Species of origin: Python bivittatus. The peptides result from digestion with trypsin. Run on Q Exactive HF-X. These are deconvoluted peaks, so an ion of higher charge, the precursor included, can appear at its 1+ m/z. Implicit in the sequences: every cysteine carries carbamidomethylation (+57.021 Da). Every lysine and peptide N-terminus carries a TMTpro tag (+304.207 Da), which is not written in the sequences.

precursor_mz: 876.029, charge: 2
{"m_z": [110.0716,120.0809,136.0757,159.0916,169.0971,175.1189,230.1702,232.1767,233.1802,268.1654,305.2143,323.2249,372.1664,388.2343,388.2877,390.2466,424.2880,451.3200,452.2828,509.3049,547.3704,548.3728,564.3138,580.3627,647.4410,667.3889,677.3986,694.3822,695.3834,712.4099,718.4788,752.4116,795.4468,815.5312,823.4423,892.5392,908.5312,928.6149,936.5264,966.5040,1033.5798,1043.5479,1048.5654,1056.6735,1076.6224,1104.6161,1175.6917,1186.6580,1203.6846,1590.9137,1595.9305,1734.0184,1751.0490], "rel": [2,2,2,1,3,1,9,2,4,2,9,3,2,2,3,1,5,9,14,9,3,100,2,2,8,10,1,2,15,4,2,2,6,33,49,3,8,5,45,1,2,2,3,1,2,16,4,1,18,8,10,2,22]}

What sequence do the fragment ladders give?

Neutral mass 1750.043 Da (precursor m/z 876.029, 2+).

y series (read from the C-terminus; start 19.018, water plus a proton):
y1 451.3200: +432.3022 = K(+304.21)
y2 548.3728: +97.0528 = P
y3 647.4410: +99.0682 = V
y4 718.4788: +71.0378 = A
y5 815.5312: +97.0524 = P
y6 928.6149: +113.0837 = L/I
y7 1056.6735: +128.0586 = Q
Last y ion to MH+: 694.38 = a stretch of undetermined residues

Starting from a proton (1.007), the b series reads from the N-terminus:
b1 452.2828: +451.2755 = F with the terminal +304.21
b2 509.3049: +57.0221 = G
b3 695.3834: +186.0785 = W
b4 823.4423: +128.0589 = Q
b5 936.5264: +113.0841 = L/I
b6 1033.5798: +97.0534 = P
b7 1104.6161: +71.0363 = A
b8 1203.6846: +99.0685 = V
Remaining mass between the last b ion and MH+ - H2O: 529.36 = possibly K(+304.21) + P (order not shown)

Peptide: FGWQLPAVPK | calculated mass: 1750.043 Da. The steps do not tell L from I, so the letters chosen there are not shown by the ladders.

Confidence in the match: 99%
Annotation: 548.3728 (y2) | 823.4423 (b4) | 936.5264 (b5) | 815.5312 (y5) | 1751.0490 (precursor) | 1203.6846 (b8) | 1104.6161 (b7) | 695.3834 (b3) | 452.2828 (b1) | 667.3889 (a3) | 451.3200 (y1) | 305.2143 (whole tag) | 509.3049 (b2) | 908.5312 (a5) | 647.4410 (y3) | 795.4468 (a4) | 424.2880 (a1) | 928.6149 (y6) | 1175.6917 (a8) | 169.0971 (internal PA) | 372.1664 (internal GWQ) | 1076.6224 (a7) | 120.0809 (imm(F)) | 1033.5798 (b6) | 268.1654 (internal PAV) | 718.4788 (y4) | 159.0916 (imm(W)) | 1056.6735 (y7) | 1186.6580 (b8-NH3)